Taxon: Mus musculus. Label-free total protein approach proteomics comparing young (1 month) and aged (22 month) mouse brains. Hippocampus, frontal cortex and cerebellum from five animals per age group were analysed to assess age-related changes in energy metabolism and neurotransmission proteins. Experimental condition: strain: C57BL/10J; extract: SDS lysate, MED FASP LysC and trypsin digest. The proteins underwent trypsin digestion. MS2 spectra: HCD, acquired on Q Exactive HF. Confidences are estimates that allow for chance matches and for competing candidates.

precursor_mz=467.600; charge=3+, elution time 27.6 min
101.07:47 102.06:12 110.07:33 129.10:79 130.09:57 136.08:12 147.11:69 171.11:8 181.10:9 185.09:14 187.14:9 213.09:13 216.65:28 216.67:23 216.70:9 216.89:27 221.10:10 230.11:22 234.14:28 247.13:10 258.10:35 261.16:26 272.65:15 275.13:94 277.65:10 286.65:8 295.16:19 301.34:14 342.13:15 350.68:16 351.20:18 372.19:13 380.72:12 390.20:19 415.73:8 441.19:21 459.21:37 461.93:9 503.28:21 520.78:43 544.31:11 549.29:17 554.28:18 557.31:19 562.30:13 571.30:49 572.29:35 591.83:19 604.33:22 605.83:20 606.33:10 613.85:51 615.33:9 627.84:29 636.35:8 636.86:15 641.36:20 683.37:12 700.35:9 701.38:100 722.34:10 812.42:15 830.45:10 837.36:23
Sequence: ERLIEQRDTLK - probable, 90%
Molecular formula: C59H105N19O20
Monoisotopic mass: 1399.7783 Da
Matched intensity: 28%
Bond coverage: 4 of 10
Protein's organism: Mus musculus
Measured neutral mass: 1399.778 Da
Residues whose order the peaks leave open: E1-E5, Q6-D8
Peak labels: [(101.07, "imm(Q)"), (102.06, "a1"), (129.10, "y1-18"), (130.09, "y1-17"), (147.11, "y1"), (380.72, "y6(2+)"), (520.78, "b8(2+)"), (562.30, "b9-18(2+)"), (571.30, "b9(2+)"), (627.84, "b10(2+)"), (641.36, "b5")]
Probable co-eluting peptide: HHPSIQPTLEGGK, charge 3, m/z 467.58; its peaks: y3 261.16, b2 275.13, y4 390.20, b4 459.21, y5 503.28, b5 572.29, y6 604.33, b6 700.35, y7 701.38